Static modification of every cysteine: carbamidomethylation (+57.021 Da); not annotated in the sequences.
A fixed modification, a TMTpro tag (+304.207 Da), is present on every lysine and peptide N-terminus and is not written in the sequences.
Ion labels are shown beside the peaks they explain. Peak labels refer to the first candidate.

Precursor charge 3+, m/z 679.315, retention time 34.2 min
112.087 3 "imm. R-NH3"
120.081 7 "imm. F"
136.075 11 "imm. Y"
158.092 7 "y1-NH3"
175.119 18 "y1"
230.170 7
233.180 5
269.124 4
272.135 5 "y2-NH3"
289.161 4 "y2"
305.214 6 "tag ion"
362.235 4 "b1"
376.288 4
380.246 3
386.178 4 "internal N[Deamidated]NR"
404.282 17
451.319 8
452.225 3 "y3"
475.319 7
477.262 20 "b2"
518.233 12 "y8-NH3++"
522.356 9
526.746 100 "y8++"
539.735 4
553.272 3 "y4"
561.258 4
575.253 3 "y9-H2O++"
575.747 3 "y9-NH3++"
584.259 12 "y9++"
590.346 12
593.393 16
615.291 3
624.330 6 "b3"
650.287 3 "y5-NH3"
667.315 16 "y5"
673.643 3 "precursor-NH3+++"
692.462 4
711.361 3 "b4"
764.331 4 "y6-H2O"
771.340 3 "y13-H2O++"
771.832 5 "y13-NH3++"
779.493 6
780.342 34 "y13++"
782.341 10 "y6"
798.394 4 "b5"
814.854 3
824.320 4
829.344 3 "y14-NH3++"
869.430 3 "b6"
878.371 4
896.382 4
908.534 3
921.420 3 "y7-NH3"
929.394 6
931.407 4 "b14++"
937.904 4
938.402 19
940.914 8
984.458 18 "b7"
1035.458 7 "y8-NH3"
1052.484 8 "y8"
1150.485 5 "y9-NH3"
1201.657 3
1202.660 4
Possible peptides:
1. GDFSSAN[Deamidated]NRDNTYNR: 99%
Modifications: deamidation on N7
Molecular formula: C77[13C]7H127N25[15N]2O32
Calculated monoisotopic mass: 2034.9316 Da
Matched intensity: 68%
Backbone bonds with an ion: 13 of 14
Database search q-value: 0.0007
Source protein: Fibrinogen alpha chain (FGA, P02671)
Residues: 115-129

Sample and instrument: Species: Homo sapiens. Enzymatic digestion was performed using trypsin. How were the spectra acquired? On Orbitrap Exploris 480, using HCD.